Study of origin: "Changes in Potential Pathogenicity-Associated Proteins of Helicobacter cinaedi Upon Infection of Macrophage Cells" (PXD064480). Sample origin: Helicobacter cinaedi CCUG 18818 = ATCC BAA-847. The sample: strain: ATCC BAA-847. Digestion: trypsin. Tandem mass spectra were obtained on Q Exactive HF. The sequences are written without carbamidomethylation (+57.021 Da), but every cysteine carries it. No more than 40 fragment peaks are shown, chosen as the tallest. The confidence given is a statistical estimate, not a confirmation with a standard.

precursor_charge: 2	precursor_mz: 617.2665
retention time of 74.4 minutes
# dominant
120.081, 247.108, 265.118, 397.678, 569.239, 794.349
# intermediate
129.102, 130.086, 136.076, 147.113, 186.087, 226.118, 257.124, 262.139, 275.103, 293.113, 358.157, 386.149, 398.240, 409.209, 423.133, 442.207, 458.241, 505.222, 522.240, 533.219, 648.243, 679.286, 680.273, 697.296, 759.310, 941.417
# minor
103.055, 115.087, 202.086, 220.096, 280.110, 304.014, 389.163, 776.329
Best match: EYFPQCFDK (prob. 0.99)
Modifications: only the fixed ones
Chemical formula: C57H76N12O17S
Theoretical neutral mass: 1232.5172 Da
Explained intensity: 83%
Measured neutral mass: 1232.518 Da
Residues whose order the peaks leave open: E1-Y2
Annotated peaks:
147.113	y1
262.139	y2
409.209	y3
569.239	y4
697.296	y5
794.349	y6
397.678	y6 2+
941.417	y7
293.113	b2
129.102	y1-H2O
130.086	y1-NH3
679.286	y5-H2O
680.273	y5-NH3
389.163	y6-NH3 2+
275.103	b2-H2O
265.118	a2
226.118	internal-PQ
386.149	internal-PQC
423.133	internal-CFD
533.219	internal-FPQC
648.243	internal-PQCFD
120.081	imm F
136.076	imm Y